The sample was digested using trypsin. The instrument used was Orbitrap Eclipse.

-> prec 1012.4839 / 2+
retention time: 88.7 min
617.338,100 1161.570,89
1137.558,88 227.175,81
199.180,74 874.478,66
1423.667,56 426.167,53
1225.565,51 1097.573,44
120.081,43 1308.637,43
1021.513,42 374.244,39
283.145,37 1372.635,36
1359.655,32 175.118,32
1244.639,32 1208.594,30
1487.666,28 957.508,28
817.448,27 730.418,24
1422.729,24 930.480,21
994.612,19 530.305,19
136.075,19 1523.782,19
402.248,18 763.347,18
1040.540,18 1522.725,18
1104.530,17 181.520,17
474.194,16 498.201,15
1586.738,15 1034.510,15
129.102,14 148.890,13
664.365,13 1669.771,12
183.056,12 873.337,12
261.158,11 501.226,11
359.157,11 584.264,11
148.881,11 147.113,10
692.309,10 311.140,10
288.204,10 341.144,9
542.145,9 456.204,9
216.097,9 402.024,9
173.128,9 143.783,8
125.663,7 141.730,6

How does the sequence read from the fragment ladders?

At charge 2+, a precursor m/z of 1012.4839 gives a neutral mass of 2022.953 Da.

From a start of water plus a proton (19.018), the y ions read from the C-terminal end:
y1 175.118: +156.100 = R
y2 288.204: +113.086 = L/I
y3 402.248: +114.044 = N
y4 530.305: +128.057 = Q
y5 617.338: +87.033 = S
y6 730.418: +113.080 = L/I
y7 817.448: +87.030 = S
y8 874.478: +57.030 = G
y9 1021.513: +147.035 = M(+15.99)
y11 1225.565: +204.052 = possibly G + M(+15.99)
y12 1372.635: +147.070 = F
y13 1487.666: +115.031 = D
The gap from the last y ion to the whole peptide (MH+) is 536.29, which corresponds to a gap that this step does not resolve

b series read N-terminus first; origin at a proton (1.007):
b2 227.175: +226.168 = tentatively L/I + L/I
b3 374.244: +147.069 = F

b 374.244 plus y 1487.666 differs from the neutral mass plus two protons by 163.06 = Y

Sequence with mass gaps: {226.168}FYDF{204.052}M(+15.99)GSLSQNLR. L stands for leucine or isoleucine, which have the same mass.

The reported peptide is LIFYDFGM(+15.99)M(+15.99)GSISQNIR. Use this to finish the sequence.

The gap of 226.168 is LI, calculated 226.168.
The gap of 204.052 is GM(+15.99), calculated 204.057.
The whole peptide comes to 2022.954 Da, against 2022.953 measured.

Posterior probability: 0.99
Peak identities: imm. F at 120.081, imm. Y at 136.075, y1 at 175.118, a2 at 199.180, int SQ at 216.097, b2 at 227.175, int IF at 261.158, int FY-28 at 283.145, y2 at 288.204, int FY at 311.140, b3 at 374.244, y3 at 402.248, int FYD at 426.167, y4 at 530.305, y5 at 617.338, y6 at 730.418, y7 at 817.448, y8 at 874.478, y9-64 at 957.508, y9 at 1021.513, y11-64 at 1161.570, y11 at 1225.565, y12-64 at 1308.637, y12 at 1372.635, y13-64 at 1423.667, y13 at 1487.666, y14-64 at 1586.738